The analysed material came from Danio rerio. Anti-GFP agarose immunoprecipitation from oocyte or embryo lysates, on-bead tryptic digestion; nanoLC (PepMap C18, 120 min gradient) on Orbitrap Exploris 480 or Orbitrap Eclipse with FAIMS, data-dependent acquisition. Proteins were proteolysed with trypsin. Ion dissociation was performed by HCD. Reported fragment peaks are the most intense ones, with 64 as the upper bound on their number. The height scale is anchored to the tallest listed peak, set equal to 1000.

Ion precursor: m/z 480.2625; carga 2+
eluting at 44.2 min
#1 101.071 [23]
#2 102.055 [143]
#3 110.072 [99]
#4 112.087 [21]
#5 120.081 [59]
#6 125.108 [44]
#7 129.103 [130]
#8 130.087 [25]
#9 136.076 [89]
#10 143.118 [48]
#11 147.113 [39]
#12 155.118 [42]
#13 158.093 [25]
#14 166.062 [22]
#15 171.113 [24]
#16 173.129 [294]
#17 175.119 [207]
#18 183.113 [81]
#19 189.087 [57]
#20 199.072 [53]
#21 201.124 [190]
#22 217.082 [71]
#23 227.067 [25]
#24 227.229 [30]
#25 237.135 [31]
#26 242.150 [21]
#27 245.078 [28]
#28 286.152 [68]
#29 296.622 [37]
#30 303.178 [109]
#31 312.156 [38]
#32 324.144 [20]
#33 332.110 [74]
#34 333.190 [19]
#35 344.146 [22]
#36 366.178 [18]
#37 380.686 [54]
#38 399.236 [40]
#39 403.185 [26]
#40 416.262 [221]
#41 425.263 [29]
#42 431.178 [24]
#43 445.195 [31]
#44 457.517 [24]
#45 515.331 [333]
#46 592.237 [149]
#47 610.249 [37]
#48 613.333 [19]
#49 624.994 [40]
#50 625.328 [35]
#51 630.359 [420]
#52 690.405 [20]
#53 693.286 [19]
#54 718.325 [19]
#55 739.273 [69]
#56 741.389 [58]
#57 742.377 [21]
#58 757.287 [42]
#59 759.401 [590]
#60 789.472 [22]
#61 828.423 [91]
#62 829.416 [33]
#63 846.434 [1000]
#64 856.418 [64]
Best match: LSEDVLQR
How sure: firm
Modified residues: none; Calculated monoisotopic mass: 958.5084 Da; Mass error: +2.2 ppm; Explained intensity: 75%; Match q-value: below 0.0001; Protein: MICOS complex subunit mic25a (chchd6a, Q63ZW2); Protein positions: 29-36
Assigned peaks:
| m/z | ion |
|---|---|
| 175.119 | y1+ +R |
| 303.178 | y2+ +Q |
| 416.262 | y3+ +L |
| 515.331 | y4+ +V |
| 630.359 | y5+ +D |
| 759.401 | y6+ +E |
| 846.434 | y7+ +S |
| 201.124 | b2+ +LS |
| 445.195 | b4+ +ED |
| 158.093 | y1-NH3+ |
| 286.152 | y2-NH3+ |
| 399.236 | y3-NH3+ |
| 613.333 | y5-NH3+ |
| 741.389 | y6-H2O+ |
| 742.377 | y6-NH3+ |
| 828.423 | y7-H2O+ |
| 183.113 | b2-H2O+ |
| 312.156 | b3-H2O+ |
| 173.129 | a2+ |
| 189.087 | internal SE-CO |
| 199.072 | internal SE-H2O |
| 217.082 | internal SE |
| 227.067 | internal ED-H2O |
| 242.150 | internal LQ |
| 245.078 | internal ED |
| 332.110 | internal SED |
| 344.146 | internal EDV |
| 431.178 | internal SEDV |
| 101.071 | immonium Q |
| 102.055 | immonium E |
| 112.087 | immonium R-NH3 |